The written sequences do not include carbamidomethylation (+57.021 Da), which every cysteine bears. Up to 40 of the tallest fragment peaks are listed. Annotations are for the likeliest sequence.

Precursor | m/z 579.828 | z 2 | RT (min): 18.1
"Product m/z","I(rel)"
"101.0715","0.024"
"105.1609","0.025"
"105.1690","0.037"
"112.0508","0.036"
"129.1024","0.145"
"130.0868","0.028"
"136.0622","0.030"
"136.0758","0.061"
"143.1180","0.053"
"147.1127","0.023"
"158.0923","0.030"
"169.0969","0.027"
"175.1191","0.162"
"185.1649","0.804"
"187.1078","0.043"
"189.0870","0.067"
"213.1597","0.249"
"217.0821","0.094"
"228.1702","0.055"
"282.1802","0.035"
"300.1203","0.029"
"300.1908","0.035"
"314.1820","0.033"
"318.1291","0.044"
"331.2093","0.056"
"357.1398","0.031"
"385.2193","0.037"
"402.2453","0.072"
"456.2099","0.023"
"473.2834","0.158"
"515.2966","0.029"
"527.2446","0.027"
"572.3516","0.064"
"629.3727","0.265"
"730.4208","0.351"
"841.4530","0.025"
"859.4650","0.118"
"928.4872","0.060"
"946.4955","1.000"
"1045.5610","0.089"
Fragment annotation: [(175.1191, "y1"), (331.2093, "y3"), (402.2453, "y4"), (473.2834, "y5"), (572.3516, "y6"), (629.3727, "y7"), (730.4208, "y8"), (859.4650, "y9"), (946.4955, "y10"), (1045.5610, "y11"), (213.1597, "b2"), (300.1908, "b3"), (158.0923, "y1-NH3"), (314.1820, "y3-NH3"), (385.2193, "y4-NH3"), (841.4530, "y9-H2O"), (928.4872, "y10-H2O"), (282.1802, "b3-H2O"), (185.1649, "a2"), (169.0969, "VS-H2O internal"), (187.1078, "VS internal"), (189.0870, "SE-CO internal"), (217.0821, "SE internal"), (300.1203, "SET-H2O internal"), (318.1291, "SET internal")]
Assignment: IVSETGVAAGVR
Match probability: 99%
Modified residues: none | Monoisotopic mass: 1157.6404 Da | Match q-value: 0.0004 | Source protein: Alanine--tRNA ligase (alaS, A0AA91DFF9) | Observed mass: 1157.641 Da | Order taken from the database: G10-V11

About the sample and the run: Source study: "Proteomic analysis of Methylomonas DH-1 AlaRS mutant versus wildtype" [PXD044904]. The analysed material came from Methylomonas sp. The sample: strain: DH-1; material: cells; medium: nitrate mineral salts medium with 20% methane. Digestion of the proteins employed trypsin. MS2 spectra: HCD, acquired on Q Exactive Plus.